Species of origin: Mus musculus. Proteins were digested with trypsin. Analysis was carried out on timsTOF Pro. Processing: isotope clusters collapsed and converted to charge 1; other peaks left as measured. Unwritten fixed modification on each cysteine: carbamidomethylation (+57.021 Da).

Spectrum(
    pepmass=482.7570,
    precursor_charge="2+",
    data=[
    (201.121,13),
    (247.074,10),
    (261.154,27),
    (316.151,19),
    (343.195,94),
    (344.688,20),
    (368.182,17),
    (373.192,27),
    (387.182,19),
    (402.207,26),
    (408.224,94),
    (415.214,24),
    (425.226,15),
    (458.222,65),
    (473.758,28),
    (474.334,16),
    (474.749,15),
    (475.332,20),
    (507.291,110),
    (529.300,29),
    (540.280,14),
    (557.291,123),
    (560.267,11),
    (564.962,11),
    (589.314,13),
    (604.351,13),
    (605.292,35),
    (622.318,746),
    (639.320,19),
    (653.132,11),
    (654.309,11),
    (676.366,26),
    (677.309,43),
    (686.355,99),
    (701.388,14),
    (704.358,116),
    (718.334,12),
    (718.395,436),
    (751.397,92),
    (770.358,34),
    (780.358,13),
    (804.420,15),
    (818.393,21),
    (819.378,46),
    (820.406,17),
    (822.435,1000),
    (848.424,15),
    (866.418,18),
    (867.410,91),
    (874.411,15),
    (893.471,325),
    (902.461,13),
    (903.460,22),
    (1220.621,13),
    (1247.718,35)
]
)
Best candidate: AAK[Lactyl]DVFNK - moderate, 75%; or none of these - very low, 25%
Observed mass: 963.499 Da
Annotated peaks: 261.154 (y2), 408.224 (y3), 507.291 (y4), 622.318 (y5), 822.435 (y6), 893.471 (y7), 343.195 (b3), 458.222 (b4), 557.291 (b5), 704.358 (b6), 818.393 (b7), 605.292 (y5-NH3), 804.420 (y6-H2O), 686.355 (b6-H2O), 529.300 (a5), 676.366 (a6), 316.151 (internal K[Lactyl]D)